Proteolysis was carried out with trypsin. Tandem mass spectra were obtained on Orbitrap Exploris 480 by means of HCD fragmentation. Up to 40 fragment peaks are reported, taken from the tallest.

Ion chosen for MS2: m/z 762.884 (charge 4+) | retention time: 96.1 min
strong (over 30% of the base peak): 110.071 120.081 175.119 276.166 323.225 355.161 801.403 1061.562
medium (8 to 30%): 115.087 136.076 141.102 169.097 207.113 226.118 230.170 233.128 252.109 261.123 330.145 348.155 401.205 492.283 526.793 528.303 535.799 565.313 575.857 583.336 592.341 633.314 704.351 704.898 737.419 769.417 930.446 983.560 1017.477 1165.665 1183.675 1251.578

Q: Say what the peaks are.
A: 110.071 -> Imm-H | 120.081 -> Imm-F | 136.076 -> Imm-Y | 141.102 -> int. PA-CO | 169.097 -> int. PA | 175.119 -> y1 | 226.118 -> int. PQ | 233.128 -> int. PY-CO | 252.109 -> int. HN | 261.123 -> int. PY | 330.145 -> int. PYS-H2O | 348.155 -> int. PYS | 355.161 -> int. PQE | 401.205 -> y7++ | 492.283 -> b6++ | 526.793 -> b7-H2O++ | 535.799 -> b7++ | 583.336 -> b8-H2O++ | 592.341 -> b8++ | 633.314 -> y5 | 704.351 -> y6 | 704.898 -> b10++ | 769.417 -> b11++ | 801.403 -> y7 | 930.446 -> y8 | 983.560 -> b6 | 1017.477 -> y9 | 1165.665 -> b8-H2O | 1183.675 -> b8 | 1251.578 -> y11

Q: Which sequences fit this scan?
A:
1. [TMTpro]-NHNSLLSLPQEPYSFSEPAQQAMR	99%

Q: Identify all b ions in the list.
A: b6, b7, b8, b10 and b11.